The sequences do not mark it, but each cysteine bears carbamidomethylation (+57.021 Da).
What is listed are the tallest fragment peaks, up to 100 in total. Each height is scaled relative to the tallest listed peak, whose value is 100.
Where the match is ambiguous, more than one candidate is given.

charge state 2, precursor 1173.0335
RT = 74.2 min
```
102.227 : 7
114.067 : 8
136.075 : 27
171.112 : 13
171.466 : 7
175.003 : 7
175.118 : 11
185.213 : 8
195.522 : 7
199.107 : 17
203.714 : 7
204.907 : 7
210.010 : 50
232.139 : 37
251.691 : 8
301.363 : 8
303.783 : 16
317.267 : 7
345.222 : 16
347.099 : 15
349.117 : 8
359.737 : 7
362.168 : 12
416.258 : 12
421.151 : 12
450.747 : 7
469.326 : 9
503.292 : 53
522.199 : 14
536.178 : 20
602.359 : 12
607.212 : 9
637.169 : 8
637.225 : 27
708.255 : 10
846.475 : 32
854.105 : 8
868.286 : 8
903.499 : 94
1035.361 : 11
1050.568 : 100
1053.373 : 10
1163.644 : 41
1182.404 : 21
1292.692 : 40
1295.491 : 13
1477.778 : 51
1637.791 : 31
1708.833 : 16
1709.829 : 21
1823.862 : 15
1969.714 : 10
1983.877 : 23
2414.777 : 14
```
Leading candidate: TPYCDACGQEIFGPFVSAIGR - 99%
Theoretical neutral mass: 2344.0616 Da; Mass error: -3.9 ppm; Matched intensity: 79%; From protein: PDZ and LIM domain protein 5-like isoform X1 (LOC116308055, A0A6P8J2Q6); Position in protein: 410-430; Precursor neutral mass: 2344.052 Da; Order not shown by the fragments: T1-P2, G8-Q9, P14-F15
Fragment annotation: 1050.57 is y10 | 903.50 is y9 | 503.29 is y5 | 1477.78 is y14 | 1163.64 is y11 | 1292.69 is y12 | 232.14 is y2 | 846.48 is y8 | 1637.79 is y15 | 637.23 is b5 | 136.08 is imm Y | 1983.88 is y18 | 1709.83 is y16 isotope | 1182.40 is b10 | 536.18 is internal-PYCD | 199.11 is b2 | 345.22 is y3 | 1708.83 is y16 | 347.10 is internal-CDA | 1823.86 is y17 | 522.20 is b4 | 1295.49 is b11 | 171.11 is a2 | 421.15 is internal-PYC | 602.36 is y6 | 416.26 is y4 | 362.17 is b3 | 175.12 is y1 | 1035.36 is b9-18 | 708.26 is b6 | 1053.37 is b9 | 607.21 is internal-PYCDA | 868.29 is b7

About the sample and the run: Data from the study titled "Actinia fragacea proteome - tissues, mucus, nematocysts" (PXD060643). Sample source (organism): Actinia fragacea. Sample conditions: extract: SDT buffer protein extract, trypsin digest. Cleaved with trypsin. Instrument and fragmentation method: Q Exactive HF, HCD.